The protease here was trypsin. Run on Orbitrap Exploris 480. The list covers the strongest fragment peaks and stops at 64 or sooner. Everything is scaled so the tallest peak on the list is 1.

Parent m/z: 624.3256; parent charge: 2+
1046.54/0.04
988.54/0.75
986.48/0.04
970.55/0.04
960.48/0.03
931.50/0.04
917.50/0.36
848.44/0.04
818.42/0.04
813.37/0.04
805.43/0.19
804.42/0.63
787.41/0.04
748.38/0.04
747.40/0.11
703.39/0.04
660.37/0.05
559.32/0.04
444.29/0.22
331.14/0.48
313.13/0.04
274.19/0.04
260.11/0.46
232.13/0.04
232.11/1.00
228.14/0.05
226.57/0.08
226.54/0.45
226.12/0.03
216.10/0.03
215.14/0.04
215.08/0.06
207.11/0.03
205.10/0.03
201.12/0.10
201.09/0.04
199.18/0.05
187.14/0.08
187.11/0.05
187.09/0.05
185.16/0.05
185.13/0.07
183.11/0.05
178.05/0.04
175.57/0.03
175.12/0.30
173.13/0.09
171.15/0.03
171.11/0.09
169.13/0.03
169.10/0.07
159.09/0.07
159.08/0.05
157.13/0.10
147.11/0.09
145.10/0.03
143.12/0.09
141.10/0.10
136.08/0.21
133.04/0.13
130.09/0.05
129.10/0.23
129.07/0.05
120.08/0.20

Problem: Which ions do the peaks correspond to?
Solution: y1 at 175.12 | y2 at 274.19 | y4 at 444.29 | y5 at 559.32 | y6 at 660.37 | y7 at 747.40 | y8 at 804.42 | y9 at 917.50 | y10 at 988.54 | b2 at 260.11 | b3 at 331.14 | b3-H2O at 313.13 | a1 at 133.04 | a2 at 232.11 | internal VA-CO at 143.12 | internal AL-CO at 157.13 | internal VA at 171.11 | internal AL at 185.13

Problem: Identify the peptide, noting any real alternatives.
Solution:
1. C(cam)VALGSTDGLVR 99%

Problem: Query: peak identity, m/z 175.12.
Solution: m/z 175.12: y1, the last residue (R), charge 1+.

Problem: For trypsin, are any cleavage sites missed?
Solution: No missed sites.